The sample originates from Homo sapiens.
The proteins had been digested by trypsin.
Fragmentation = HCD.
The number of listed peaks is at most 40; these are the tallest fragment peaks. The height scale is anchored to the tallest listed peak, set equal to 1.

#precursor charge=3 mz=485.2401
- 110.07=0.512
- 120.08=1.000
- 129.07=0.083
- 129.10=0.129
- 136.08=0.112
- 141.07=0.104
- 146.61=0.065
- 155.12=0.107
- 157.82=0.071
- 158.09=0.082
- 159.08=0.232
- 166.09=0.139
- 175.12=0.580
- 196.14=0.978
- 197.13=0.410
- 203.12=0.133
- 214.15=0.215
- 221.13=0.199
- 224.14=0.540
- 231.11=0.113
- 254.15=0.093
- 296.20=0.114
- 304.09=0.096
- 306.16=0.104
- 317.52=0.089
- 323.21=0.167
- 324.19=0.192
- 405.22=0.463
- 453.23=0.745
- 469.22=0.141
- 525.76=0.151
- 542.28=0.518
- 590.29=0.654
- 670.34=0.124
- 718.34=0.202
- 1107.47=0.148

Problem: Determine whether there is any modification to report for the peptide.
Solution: Yes, as follows: oxidation on M4.

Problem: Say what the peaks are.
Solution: 110.07 is immonium H; 120.08 is immonium F; 158.09 is y_1-NH3; 175.12 is y_1; 214.15 is a_2; 224.14 is b_2-H2O; 306.16 is y_2; 323.21 is b_3-H2O; 324.19 is b_3-NH3; 453.23 is y_3; 590.29 is y_4; 718.34 is y_5

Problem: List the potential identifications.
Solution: QLVM[Oxidation]TFQHFMR
Match confidence: 99%

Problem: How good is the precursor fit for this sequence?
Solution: The calculated m/z equals 485.2408; accordingly, the error equals -1.5 ppm.

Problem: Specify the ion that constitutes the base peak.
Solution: m/z 120.08 corresponds to immonium F, i.e. the immonium ion of phenylalanine.

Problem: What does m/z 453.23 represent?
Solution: m/z 453.23 is due to y_3, that is, the last 3 residues (FMR), charge 1+.